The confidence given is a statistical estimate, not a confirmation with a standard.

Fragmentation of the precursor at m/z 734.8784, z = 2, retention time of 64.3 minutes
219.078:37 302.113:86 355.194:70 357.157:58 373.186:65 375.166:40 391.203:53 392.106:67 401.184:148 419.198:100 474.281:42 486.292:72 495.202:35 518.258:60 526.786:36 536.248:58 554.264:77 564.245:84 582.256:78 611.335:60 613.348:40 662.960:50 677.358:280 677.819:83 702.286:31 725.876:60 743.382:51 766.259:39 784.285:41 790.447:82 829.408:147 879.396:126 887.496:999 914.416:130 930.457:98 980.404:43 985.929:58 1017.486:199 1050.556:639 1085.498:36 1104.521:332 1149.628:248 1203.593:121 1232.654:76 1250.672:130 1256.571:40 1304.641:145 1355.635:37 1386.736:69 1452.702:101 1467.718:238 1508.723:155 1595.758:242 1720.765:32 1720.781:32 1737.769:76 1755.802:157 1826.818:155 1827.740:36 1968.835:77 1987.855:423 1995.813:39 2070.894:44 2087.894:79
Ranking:
  M(ox)ATVYPLPIYER [very high]
Elemental formula: C68H105N15O19S
Mass error: -0.6 ppm
Bond coverage: 6 of 11
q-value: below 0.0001
Stretches of unproven order: M1-A2, P8-R12
Ions assigned: 219.08 is b2 | 302.11 is b3-H2O | 355.19 is b4-CH4SO | 401.18 is b4-H2O | 419.20 is b4 | 518.26 is b5-CH4SO | 554.26 is a5 | 564.25 is b5-H2O | 582.26 is b5 | 677.36 is y5 | 725.88 is precursor-H2O^2 | 790.45 is y6 | 887.50 is y7 | 1050.56 is y8 | 1149.63 is y9 | 1232.65 is y10-H2O | 1250.67 is y10
Apparently also in the isolation window: LTC(cam)AC(cam)SGFTVSSTSMHWIR [z=3] - 375.17 is b3 | 474.28 is y3 | 611.34 is y4 | 829.41 is y6 | 930.46 is y7 | 1017.49 is y8 | 1104.52 is y9 | 1203.59 is y10 | 1304.64 is y11 | 1508.72 is y13 | 1595.76 is y14 | 1826.82 is y16 | 2087.89 is y18

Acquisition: Digested with trypsin. Note that the instrument was timsTOF Pro.